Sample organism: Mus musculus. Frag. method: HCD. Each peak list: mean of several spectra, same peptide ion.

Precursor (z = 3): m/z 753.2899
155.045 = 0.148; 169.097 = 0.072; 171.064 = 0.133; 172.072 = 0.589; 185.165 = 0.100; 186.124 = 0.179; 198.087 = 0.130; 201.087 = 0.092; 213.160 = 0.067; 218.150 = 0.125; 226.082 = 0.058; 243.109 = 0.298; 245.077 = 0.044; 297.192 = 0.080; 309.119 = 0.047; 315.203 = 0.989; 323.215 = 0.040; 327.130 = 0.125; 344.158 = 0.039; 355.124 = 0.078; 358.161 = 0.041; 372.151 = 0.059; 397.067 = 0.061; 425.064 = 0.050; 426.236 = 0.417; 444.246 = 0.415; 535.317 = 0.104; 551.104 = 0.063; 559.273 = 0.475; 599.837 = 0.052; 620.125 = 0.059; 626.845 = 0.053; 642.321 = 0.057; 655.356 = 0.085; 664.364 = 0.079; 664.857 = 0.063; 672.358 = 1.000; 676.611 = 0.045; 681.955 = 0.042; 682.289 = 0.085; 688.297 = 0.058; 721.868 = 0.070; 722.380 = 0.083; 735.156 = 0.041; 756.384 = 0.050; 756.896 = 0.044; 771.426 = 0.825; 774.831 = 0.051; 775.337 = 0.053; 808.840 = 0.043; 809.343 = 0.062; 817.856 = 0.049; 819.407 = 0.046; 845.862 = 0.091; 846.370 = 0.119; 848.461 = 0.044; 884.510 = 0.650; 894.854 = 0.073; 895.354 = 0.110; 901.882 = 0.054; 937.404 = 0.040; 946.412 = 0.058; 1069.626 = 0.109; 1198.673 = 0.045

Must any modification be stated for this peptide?
Yep: phosphorylation on S2, phosphorylation on S6 and phosphorylation on S7.

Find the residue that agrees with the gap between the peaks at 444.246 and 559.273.
The gap comes to 115.027. The residue that fits is aspartate (D), residue mass 115.027.

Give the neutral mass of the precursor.
Neutral mass: 2256.848 Da; formula: (m/z − 1.00728) × 3.

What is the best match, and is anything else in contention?
GS[+79.9663]AEGS[+79.9663]S[+79.9663]DEEGKLVIDEPAK
Match probability: 99%

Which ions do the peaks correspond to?
218.150 y_2+, 315.203 y_3+, 444.246 y_4+, 559.273 y_5+, 672.358 y_6+, 771.426 y_7+, 884.510 y_8+, 1069.626 y_10+, 535.317 y_10++, 1198.673 y_11+, 599.837 y_11++, 664.364 y_12++, 721.868 y_13++, 297.192 y_3-H2O+, 426.236 y_4-H2O+, 756.384 y_14-H3PO4++, 198.087 b_3-H3PO4+, 327.130 b_4-H3PO4+, 169.097 int(PA), 185.165 int(LV-CO), 186.124 int(GK), 201.087 int(AE), 213.160 int(LV), 245.077 int(DE), 358.161 int(IDE), 664.857 y_12++ iso1, 722.380 y_13++ iso1, 756.896 y_14-H3PO4++ iso1

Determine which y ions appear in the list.
y2, y3, y4, y5, y6, y7, y8, y10, y11, y12 and y13.

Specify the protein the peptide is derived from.
Hepatoma-derived growth factor (Hdgf, P51859), residues 127 to 146.

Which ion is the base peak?
m/z: 672.358 | Ion: y_6+ | Description: the last 6 residues (IDEPAK), charge 1+